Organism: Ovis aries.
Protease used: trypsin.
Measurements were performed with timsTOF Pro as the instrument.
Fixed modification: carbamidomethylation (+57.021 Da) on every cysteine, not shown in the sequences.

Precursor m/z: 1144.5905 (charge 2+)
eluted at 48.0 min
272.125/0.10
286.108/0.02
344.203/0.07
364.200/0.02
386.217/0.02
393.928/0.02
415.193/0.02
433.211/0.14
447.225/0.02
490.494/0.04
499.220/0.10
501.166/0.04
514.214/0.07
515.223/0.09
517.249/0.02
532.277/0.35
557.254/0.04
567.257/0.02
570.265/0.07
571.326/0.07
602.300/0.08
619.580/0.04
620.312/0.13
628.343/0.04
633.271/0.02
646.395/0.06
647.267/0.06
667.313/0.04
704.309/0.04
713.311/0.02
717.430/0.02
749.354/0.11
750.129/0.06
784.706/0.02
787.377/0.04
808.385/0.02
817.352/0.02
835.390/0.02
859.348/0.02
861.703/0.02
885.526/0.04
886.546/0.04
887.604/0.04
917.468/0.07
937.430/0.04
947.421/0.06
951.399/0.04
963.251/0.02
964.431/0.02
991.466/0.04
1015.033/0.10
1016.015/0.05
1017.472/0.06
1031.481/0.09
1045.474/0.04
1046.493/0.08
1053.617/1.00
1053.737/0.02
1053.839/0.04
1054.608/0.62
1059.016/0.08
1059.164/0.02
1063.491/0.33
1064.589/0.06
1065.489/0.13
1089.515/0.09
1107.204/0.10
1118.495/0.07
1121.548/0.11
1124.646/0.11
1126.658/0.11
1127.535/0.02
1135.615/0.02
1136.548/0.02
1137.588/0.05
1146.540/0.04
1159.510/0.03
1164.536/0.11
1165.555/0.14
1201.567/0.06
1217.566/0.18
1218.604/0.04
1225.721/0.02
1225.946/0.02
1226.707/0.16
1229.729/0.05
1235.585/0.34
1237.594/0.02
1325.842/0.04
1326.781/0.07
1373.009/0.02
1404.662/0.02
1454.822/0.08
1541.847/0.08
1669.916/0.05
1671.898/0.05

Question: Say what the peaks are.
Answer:
ion	m/z
y5	646.40
y6	717.43
y8	885.53
y10	1053.62
y11	1124.65
y12	1225.72
y16	1669.92
b4	433.21
b5	532.28
b8	835.39
b9	964.43
b10	1063.49
b11	1164.54
b12	1235.59
b4-H2O	415.19
b10-H2O	1045.47
b11-H2O	1146.54
b12-H2O	1217.57
a11	1136.55

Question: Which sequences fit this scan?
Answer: LGFDVSESEVTAPAPAACLILK (confident)